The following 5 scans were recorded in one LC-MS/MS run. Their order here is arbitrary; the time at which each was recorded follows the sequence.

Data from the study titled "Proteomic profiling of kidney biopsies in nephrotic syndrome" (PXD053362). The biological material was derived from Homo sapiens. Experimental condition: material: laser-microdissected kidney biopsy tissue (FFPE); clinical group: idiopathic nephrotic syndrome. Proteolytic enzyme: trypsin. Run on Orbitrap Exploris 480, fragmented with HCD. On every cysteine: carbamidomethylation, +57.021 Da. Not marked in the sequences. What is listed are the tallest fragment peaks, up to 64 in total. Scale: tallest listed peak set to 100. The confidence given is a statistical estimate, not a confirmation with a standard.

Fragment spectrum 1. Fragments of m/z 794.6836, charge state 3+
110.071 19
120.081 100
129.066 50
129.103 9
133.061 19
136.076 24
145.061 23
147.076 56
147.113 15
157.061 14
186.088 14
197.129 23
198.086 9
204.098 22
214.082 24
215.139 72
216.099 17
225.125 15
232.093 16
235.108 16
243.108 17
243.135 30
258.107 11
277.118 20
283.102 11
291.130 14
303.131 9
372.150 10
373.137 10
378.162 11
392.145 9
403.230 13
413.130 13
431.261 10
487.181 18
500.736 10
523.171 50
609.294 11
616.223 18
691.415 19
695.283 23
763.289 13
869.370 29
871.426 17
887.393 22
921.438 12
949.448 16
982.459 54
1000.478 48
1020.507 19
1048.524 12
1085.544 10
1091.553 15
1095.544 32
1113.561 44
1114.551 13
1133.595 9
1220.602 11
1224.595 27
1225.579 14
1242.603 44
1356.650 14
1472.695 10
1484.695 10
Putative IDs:
1. EIETYHNLLEGGQEDFESSGAG, 0.99
Fragment assignments: immonium F = 120.081; a2 = 215.139; y2 = 147.076; b8-H2O = 982.459; y2-H2O = 129.066; b8 = 1000.478; b9 = 1113.561; b10 = 1242.603; b9-H2O = 1095.544; b2 = 243.135; b7-H2O = 869.370; b10-H2O = 1224.595; immonium Y = 136.076; int(SSG-H2O) = 214.082; int(SG) = 145.061; b7 = 887.393; y3 = 204.098; int(FE) = 277.118; immonium H = 110.071; int(SGA) = 216.099; int(GGQ) = 243.108; int(SSG) = 232.093; b2-H2O = 225.125; y4 = 291.130; y3-H2O = 186.088; b12 = 1356.650; b10-NH3 = 1225.579; int(QE) = 258.107; y5 = 378.162; int(EGGQ) = 372.150; int(QED) = 373.137; b13 = 1484.695; b8++ = 500.736; int(EDF) = 392.145; int(SSGA) = 303.131; int(SGA-H2O) = 198.086
Eluted at 69.9 min

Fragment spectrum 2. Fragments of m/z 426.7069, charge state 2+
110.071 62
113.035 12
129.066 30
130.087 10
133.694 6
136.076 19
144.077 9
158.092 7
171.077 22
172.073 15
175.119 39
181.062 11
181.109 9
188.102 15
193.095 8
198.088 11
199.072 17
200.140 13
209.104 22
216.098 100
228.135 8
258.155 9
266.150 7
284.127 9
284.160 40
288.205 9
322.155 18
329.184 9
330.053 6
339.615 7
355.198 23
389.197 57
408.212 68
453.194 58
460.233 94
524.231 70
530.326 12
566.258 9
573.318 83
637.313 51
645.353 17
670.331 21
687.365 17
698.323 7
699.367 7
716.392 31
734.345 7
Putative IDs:
1. TNLAMM[+15.9949]R, 0.95
2. TNLAM[+15.9949]MR, 0.05
These differ only in where the modification sits.
Fragment assignments, taking the likeliest candidate: b2 = 216.098; y4-CH4SO = 460.233; y5-CH4SO = 573.318; y4 = 524.231; y3 = 453.194; y3-CH4SO = 389.197; y5 = 637.313; y1 = 175.119; y2 = 322.155; y6-CH4SO = 687.365; b2-NH3 = 199.072; a2 = 188.102; b2-H2O = 198.088; b3 = 329.184; y2-CH4SO = 258.155; y1-NH3 = 158.092
Eluted at 27.8 min

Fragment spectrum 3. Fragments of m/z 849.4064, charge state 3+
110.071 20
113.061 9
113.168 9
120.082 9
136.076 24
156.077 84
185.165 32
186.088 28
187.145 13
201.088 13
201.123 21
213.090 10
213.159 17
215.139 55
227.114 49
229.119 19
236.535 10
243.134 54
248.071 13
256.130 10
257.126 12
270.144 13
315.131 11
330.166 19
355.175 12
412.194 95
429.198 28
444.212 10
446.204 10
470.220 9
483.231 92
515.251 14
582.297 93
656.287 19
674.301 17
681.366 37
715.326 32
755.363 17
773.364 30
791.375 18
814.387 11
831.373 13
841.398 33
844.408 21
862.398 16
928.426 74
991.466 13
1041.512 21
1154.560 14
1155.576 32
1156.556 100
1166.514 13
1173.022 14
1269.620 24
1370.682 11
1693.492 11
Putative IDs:
1. IESSSSTVAEGQTLDLSCVVAGQAH, 0.99
Fragment assignments: y11 = 1156.556; y4 = 412.194; y6 = 582.297; y5 = 483.231; y1 = 156.077; y9 = 928.426; a2 = 215.139; b2 = 243.134; y2 = 227.114; y7 = 681.366; y8 = 841.398; b8-H2O = 773.364; int(GQ) = 186.088; y12 = 1269.620; y10 = 1041.512; int(TV) = 201.123; b9-H2O = 844.408; immonium H = 110.071; int(LD) = 229.119; b3 = 330.166; b8 = 791.375; b7-H2O = 674.301; b10 = 991.466; int(AE) = 201.088; int(SC) = 248.071; int(AGQ) = 257.126; y3 = 355.175; y13 = 1370.682; int(EGQ) = 315.131; int(SCVV) = 446.204
Eluted at 68.5 min

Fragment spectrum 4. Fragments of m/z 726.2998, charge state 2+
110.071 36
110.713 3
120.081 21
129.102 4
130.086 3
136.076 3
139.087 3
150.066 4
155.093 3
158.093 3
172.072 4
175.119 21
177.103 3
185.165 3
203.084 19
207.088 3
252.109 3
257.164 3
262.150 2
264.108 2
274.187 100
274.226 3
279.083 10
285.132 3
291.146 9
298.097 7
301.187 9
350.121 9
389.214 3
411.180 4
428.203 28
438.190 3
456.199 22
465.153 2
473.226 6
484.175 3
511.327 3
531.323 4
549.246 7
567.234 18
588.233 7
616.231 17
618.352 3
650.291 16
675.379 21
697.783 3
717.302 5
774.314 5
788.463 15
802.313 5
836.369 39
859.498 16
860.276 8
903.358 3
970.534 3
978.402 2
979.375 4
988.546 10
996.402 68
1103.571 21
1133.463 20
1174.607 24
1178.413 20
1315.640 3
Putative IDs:
1. GGGFHCWTCDVR, 0.99
Fragment assignments: y2 = 274.187; y7 = 996.402; y6 = 836.369; immonium H = 110.071; a5 = 428.203; b5 = 456.199; y1 = 175.119; immonium F = 120.081; b10 = 1178.413; y8 = 1133.463; y8++ = 567.234; b6 = 616.231; y5 = 650.291; a6 = 588.233; int(HC) = 298.097; y4 = 549.246; a7 = 774.314; b7 = 802.313; parent-H2O++ = 717.302; y7-NH3 = 979.375; b3 = 172.072; y1-NH3 = 158.093; b8 = 903.358; b5-H2O = 438.190; y3 = 389.214; int(FH) = 285.132; y11++ = 697.783; int(HCW) = 484.175; y2-NH3 = 257.164; y7-H2O = 978.402
Eluted at 52.9 min

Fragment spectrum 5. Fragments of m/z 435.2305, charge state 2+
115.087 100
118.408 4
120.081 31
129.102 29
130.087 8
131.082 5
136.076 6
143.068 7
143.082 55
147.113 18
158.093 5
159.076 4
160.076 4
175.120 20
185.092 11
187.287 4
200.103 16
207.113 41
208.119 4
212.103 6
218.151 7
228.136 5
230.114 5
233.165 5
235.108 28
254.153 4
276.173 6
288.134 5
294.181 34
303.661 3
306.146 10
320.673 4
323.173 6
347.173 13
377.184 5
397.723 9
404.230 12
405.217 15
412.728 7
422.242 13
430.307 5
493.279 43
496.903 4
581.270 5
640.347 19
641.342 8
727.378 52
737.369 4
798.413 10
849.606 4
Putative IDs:
1. AASFAQFK, 0.99
Fragment assignments: a2 = 115.087; b2 = 143.082; y6 = 727.378; y4 = 493.279; int(SF-CO) = 207.113; y2 = 294.181; immonium F = 120.081; y1-H2O = 129.102; int(SF) = 235.108; y5 = 640.347; y1 = 147.113; int(AQ) = 200.103; y3-NH3 = 405.217; y3 = 422.242; int(FAQ) = 347.173; y3-H2O = 404.230; int(ASF) = 306.146; y7 = 798.413; y1-NH3 = 130.087; y2-H2O = 276.173; b3-H2O = 212.103; b4 = 377.184; b3 = 230.114; int(ASF-H2O) = 288.134; int(AS-CO) = 131.082; y5++ = 320.673; int(AS) = 159.076
Eluted at 37.7 min